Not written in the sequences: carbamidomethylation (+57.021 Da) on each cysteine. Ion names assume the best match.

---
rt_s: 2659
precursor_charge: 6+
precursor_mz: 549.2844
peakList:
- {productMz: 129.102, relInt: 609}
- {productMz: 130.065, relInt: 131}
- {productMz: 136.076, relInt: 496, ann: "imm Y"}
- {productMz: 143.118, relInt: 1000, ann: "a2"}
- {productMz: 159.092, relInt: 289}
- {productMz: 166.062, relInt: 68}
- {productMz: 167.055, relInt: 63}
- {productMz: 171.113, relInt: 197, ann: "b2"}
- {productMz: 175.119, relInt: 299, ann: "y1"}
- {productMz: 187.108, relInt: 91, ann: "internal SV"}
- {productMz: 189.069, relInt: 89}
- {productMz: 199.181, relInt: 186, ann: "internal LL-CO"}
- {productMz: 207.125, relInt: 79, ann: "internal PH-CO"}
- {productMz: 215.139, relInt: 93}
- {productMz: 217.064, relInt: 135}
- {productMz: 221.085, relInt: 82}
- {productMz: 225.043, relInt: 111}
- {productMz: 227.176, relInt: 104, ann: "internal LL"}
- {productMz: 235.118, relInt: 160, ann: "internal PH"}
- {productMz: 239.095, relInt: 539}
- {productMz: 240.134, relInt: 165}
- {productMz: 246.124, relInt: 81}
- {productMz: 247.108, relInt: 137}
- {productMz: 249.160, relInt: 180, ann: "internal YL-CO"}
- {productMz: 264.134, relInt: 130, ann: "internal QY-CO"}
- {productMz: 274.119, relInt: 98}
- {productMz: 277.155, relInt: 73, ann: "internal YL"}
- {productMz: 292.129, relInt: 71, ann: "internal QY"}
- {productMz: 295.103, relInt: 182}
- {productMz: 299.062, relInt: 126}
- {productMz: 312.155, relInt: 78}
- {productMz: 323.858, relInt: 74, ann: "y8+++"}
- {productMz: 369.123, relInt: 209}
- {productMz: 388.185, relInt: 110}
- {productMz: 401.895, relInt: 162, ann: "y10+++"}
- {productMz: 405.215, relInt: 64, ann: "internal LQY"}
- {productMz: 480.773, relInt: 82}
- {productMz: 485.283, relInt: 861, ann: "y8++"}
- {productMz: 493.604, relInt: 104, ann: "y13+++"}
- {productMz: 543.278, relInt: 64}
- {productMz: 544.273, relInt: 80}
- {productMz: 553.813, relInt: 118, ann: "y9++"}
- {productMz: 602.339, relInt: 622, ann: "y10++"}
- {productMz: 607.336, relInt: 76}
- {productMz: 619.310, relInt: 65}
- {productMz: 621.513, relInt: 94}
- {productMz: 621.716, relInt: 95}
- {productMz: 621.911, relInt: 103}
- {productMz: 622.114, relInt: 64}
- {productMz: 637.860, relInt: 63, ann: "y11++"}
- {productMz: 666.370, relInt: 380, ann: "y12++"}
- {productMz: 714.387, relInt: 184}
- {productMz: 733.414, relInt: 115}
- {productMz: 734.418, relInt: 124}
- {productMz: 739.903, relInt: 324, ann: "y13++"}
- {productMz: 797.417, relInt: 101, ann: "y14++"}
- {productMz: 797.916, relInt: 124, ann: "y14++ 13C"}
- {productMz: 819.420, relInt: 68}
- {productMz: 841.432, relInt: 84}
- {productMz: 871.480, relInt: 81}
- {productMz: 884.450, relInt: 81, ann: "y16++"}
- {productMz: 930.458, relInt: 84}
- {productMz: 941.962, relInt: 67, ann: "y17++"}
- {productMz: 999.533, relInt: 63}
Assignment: GLQYLLEKGDYKDSSDFGAPHPQVQSVRR, good
Formula: C145H224N42O46 | Precursor error: +4.5 ppm | Matched intensity: 56% | Bond coverage: 11 of 28 | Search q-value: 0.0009 | Protein match: Beta-crystallin B2 (CRYBB2, P43320) | Organism: Homo sapiens | Neutral mass: 3289.663 Da | Order not shown by the fragments: G1-L2, Q3-K12, P22-R28

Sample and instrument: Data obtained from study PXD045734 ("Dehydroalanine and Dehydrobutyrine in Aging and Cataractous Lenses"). Sample species: Homo sapiens. Recorded for this sample: material: lens fiber cells; extract: urea-insoluble fraction; lens region: outer nucleus. Protease for the digest: trypsin. Spectra were recorded on Q Exactive using HCD fragmentation.